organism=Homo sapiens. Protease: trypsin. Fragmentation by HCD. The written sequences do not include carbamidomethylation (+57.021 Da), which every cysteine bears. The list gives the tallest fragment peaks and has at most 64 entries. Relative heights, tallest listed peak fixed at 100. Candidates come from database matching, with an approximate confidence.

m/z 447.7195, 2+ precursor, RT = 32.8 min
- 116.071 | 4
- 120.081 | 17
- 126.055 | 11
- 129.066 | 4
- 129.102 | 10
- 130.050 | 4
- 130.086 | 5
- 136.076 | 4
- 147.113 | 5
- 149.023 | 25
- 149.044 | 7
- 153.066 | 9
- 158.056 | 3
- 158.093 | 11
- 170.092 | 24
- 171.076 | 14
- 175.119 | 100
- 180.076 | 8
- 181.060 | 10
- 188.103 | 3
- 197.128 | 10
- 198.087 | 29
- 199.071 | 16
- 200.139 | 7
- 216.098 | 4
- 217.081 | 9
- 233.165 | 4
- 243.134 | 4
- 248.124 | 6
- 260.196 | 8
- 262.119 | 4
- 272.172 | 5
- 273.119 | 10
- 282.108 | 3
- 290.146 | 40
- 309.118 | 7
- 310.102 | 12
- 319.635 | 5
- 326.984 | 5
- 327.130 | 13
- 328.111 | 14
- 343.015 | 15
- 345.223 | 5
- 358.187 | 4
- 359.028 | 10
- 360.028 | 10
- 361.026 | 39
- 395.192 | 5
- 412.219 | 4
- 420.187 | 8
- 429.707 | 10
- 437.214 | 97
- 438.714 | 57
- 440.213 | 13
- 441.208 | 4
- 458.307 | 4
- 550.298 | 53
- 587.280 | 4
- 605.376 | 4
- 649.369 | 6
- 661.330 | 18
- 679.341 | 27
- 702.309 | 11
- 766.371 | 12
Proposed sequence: QSELFDR (99%)
Mass error: +0.2 ppm; Share of listed intensity explained: 62%; Bonds covered: 6 of 6; Source protein: Alpha-2,8-sialyltransferase 8E (ST8SIA5, O15466); Residues: 78-84; Species: Homo sapiens; Neutral mass: 893.424 Da
Peak identities: imm F 120.081, y1-17 158.093, y1 175.119, a2 188.103, b2-18 198.087, b2-17 199.071, b2 216.098, int SE 217.081, int EL 243.134, y2-17 273.119, y2 290.146, b3-18 327.130, b3-17 328.111, y3-17 420.187, y3 437.214, parent-18^2 438.714, b4-18 440.213, y4 550.298, b5-18 587.280, y5-18 661.330, y5 679.341, b6-18 702.309, y6 766.371